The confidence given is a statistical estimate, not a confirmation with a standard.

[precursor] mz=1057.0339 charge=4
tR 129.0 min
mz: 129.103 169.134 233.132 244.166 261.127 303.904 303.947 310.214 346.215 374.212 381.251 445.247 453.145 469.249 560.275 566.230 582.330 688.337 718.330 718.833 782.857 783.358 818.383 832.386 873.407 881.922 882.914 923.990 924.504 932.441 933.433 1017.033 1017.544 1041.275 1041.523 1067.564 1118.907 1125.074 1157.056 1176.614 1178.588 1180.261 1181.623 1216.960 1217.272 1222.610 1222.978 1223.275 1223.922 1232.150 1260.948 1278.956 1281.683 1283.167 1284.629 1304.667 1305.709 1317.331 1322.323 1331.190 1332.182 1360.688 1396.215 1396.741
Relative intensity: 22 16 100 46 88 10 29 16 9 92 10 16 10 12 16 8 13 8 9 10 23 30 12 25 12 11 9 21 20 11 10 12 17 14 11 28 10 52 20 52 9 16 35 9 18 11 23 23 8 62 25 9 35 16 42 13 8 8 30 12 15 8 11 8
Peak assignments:
y2 +PK: 244.17
y10: 1176.61
y16²⁺: 923.99
y17²⁺ +W: 1017.03
y18²⁺ +T: 1067.56
y19²⁺ +D: 1125.07
y20²⁺ +I: 1181.62
y21²⁺ +T: 1232.15
y22²⁺ +V: 1281.68
y23²⁺ +V: 1331.19
y31³⁺: 1222.61
y32³⁺ +D: 1260.95
y33³⁺ +A: 1284.63
y34³⁺ +L: 1322.32
b2 +M[Oxidation]L: 261.13
b3 +L: 374.21
b4 +A: 445.25
b5 +D: 560.28
b6 +Q: 688.34
b8 +GQ: 873.41
b12²⁺: 718.33
b13²⁺ +E: 782.86
b14²⁺ +V: 832.39
b15²⁺ +V: 881.92
b16²⁺ +T: 932.44
y1-H2O: 129.10
b3-CH4SO: 310.21
b4-CH4SO: 381.25
a2: 233.13
a3: 346.22
b12²⁺ 13C: 718.83
b13²⁺ 13C: 783.36
y17²⁺ 13C: 1017.54
Hits:
#1 M[Oxidation]LLADQGQSW[Dioxidation]KEEVVTIDTWMQGLLKPTC[Carbamidomethyl]LYGQLPK: unlikely, 35%

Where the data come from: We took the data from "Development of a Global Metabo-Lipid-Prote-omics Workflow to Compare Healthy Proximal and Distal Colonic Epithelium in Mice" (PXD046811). Derived from Mus musculus. Experimental condition: genotype: wild type; health: healthy. Protease used: trypsin. Instrument used: Q Exactive HF-X. Fragmentation used: HCD.